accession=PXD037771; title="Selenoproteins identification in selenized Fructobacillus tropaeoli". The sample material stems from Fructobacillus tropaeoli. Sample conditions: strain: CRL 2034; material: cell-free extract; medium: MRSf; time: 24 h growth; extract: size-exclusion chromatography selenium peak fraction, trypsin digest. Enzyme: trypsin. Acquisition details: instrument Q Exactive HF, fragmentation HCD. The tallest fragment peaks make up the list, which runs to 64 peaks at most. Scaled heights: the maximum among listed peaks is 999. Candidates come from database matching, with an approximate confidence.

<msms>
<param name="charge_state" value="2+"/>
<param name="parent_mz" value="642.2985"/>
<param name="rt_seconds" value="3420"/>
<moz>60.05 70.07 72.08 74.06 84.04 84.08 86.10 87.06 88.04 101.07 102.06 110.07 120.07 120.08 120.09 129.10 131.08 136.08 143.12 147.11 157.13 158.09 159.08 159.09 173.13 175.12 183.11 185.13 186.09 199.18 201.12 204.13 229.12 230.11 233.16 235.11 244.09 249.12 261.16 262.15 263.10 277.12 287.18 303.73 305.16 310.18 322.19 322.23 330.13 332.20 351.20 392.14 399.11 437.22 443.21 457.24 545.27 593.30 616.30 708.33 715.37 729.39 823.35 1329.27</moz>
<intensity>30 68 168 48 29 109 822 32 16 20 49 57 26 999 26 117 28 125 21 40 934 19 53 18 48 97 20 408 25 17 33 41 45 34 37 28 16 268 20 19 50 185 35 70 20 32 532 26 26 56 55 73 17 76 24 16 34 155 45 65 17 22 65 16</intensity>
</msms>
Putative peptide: AIFEDDGVDFR (high)
Modified residues: none; Formula: C57H82N14O20; Monoisotopic mass: 1282.5830 Da; Share of listed intensity explained: 77%; Cleavages seen: 8 of 10; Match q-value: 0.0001; Measured neutral mass: 1282.582 Da; Stretches of unproven order: A1-I2, G7-V8
Peak labels:
72.08: immonium V
84.04: immonium E-18
86.10: immonium L/I
88.04: immonium D
102.06: immonium E
120.08: immonium F
157.13: a2
158.09: y1-17
175.12: y1
185.13: b2
233.16: internal IF-28
235.11: internal DF-28
249.12: internal FE-28
261.16: internal IF
263.10: internal DF
277.12: internal FE
305.16: y2-17
322.19: y2
332.20: b3
392.14: internal FED
437.22: y3
593.30: y5
708.33: y6
823.35: y7